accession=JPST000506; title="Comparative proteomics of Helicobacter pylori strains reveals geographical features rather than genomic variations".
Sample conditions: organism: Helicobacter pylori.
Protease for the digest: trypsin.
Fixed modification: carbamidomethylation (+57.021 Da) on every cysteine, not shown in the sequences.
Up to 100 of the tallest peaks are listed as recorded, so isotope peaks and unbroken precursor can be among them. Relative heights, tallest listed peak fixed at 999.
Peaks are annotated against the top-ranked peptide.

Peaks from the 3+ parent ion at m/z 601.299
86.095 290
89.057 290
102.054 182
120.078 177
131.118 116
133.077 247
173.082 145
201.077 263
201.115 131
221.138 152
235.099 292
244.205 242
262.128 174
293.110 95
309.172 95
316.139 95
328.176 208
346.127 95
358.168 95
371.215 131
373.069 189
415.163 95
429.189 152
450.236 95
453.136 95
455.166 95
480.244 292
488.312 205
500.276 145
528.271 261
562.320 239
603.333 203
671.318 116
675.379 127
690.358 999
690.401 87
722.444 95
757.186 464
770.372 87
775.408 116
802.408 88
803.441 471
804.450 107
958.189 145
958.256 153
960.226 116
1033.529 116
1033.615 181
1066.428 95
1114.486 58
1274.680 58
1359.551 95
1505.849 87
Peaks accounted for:
mz,ion
488.31,y4
603.33,y5 +D
690.36,y6 +S
803.44,y7 +L
429.19,b4
528.27,b5 +V
86.10,immonium L/I
102.05,immonium E
804.45,y7+i
Hits:
* AEIDVLDNELSDLLDK (prob. 0.90)
Modifications: none
Elemental formula: C77H128N18O31
Monoisotopic mass: 1800.8993 Da
Share of listed intensity explained: 30%
Cleavages seen: 6 of 15
Measured neutral mass: 1800.875 Da
Residues whose order the peaks leave open: A1-D4, L6-E9, L13-K16